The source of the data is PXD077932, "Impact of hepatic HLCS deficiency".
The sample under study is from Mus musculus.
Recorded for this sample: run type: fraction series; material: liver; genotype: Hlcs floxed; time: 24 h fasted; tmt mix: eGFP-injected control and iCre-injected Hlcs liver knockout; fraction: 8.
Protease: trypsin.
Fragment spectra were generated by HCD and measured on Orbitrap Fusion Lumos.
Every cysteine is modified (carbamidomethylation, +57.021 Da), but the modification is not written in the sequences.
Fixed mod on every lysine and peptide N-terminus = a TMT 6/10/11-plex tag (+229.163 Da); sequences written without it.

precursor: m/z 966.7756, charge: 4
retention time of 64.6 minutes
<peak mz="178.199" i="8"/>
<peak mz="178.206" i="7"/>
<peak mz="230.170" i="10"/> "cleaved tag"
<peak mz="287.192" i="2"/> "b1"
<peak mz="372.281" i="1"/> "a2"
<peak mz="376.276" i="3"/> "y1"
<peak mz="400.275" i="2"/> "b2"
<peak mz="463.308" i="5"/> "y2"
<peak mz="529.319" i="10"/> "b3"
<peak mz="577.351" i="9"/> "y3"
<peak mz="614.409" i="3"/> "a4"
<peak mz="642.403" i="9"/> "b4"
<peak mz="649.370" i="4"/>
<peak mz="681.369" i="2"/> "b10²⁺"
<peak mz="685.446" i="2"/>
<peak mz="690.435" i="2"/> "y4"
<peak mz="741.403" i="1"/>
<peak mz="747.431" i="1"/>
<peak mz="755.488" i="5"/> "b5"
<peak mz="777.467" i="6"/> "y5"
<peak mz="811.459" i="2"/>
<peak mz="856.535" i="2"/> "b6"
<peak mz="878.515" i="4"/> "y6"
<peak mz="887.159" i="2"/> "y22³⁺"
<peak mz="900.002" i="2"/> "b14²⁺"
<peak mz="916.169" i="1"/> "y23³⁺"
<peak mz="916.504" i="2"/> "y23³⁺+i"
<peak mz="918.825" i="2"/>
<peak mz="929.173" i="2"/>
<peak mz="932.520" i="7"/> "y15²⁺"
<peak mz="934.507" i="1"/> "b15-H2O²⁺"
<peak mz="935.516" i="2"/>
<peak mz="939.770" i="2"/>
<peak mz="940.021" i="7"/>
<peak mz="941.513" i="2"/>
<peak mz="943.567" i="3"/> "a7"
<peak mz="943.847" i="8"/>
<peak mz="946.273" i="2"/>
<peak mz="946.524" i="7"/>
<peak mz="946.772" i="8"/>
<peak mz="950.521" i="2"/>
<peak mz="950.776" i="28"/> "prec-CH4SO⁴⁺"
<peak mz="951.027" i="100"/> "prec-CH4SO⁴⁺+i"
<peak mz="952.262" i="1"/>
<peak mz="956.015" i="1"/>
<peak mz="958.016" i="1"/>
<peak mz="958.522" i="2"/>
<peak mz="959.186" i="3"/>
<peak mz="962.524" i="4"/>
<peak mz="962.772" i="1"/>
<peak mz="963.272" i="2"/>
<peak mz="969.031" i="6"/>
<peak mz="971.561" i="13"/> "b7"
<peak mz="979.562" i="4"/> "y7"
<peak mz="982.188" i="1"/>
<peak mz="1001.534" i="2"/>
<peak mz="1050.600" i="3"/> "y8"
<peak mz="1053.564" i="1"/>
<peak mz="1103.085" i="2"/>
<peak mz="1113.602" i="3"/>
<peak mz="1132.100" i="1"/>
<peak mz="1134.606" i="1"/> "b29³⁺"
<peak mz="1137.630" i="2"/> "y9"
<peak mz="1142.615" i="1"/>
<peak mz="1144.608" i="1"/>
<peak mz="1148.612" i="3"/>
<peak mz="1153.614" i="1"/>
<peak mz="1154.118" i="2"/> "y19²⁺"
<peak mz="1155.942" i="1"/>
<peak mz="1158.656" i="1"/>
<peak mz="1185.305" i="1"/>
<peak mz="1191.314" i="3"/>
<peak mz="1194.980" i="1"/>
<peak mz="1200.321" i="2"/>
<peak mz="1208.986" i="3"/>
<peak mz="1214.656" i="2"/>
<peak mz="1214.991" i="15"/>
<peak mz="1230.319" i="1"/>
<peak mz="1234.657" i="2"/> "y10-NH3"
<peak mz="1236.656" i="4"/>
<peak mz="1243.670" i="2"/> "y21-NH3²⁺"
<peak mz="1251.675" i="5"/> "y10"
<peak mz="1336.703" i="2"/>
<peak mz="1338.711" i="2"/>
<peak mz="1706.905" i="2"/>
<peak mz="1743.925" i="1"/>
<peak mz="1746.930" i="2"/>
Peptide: GLEILTDM[+15.9949]SRPVQLSDRETLLNSATTSLNSK
Estimated probability: 99%
Molecular formula: C158[13C]8H285N43[15N]2O57S
Monoisotopic mass: 3863.0716 Da
Source protein: T-complex protein 1 subunit delta (Cct4, P80315)
Residues: 144-174
Neutral mass: 3863.073 Da
Residues whose order the peaks leave open: P11-V12, Q13-L14, S15-D16, R17-L21